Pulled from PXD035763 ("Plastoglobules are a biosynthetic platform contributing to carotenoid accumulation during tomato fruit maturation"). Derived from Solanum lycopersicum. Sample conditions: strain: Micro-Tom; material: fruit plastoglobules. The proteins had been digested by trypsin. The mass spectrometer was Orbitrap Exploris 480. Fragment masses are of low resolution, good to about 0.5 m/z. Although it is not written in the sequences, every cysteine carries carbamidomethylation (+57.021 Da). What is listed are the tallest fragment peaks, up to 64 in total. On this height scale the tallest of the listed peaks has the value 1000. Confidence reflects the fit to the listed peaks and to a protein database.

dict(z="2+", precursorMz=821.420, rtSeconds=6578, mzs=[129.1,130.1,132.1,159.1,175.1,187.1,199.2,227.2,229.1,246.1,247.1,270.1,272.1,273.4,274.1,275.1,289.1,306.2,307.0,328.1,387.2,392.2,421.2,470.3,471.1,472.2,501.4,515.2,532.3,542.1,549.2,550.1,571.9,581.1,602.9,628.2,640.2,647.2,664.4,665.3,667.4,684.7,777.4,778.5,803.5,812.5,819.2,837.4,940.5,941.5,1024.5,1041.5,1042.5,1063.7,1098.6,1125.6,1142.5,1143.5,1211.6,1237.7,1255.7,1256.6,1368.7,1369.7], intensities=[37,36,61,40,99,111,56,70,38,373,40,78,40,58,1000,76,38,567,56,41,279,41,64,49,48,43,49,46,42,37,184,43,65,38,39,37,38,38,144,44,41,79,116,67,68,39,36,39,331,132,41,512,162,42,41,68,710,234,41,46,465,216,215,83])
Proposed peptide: SWLLTTYLDKDMR, probability 0.99
Modified residues: none; Molecular formula: C74H116N18O22S; From protein: Plastid lipid-associated protein/fibrillin conserved domain-containing protein (LOC101266439, A0A3Q7HRQ8); Location: 312-324; Species: Solanum lycopersicum; Measured neutral mass: 1640.825 Da; Order not shown by the fragments: S1-W2
Ion assignments: {"274.1": "b(2)", "1142.5": "y(9)", "306.2": "y(2)", "1041.5": "y(8)", "1255.7": "y(10)", "246.1": "a(2)", "940.5": "y(7)", "387.2": "b(3)", "1143.5": "y(9) 13C", "1256.6": "y(10) 13C", "1368.7": "y(11)", "549.2": "y(4)", "1042.5": "y(8) 13C", "664.4": "y(5)", "941.5": "y(7) 13C", "777.4": "y(6)", "175.1": "y(1)", "1369.7": "y(11) 13C", "1125.6": "y(9)-NH3", "778.5": "y(6) 13C", "571.9": "y(9)²⁺", "421.2": "y(3)", "1237.7": "y(10)-H2O", "665.3": "y(5) 13C", "550.1": "y(4) 13C", "532.3": "y(4)-NH3", "1024.5": "y(8)-NH3", "159.1": "immonium W", "812.5": "precursor-H2O²⁺", "837.4": "a(7)", "289.1": "y(2)-NH3"}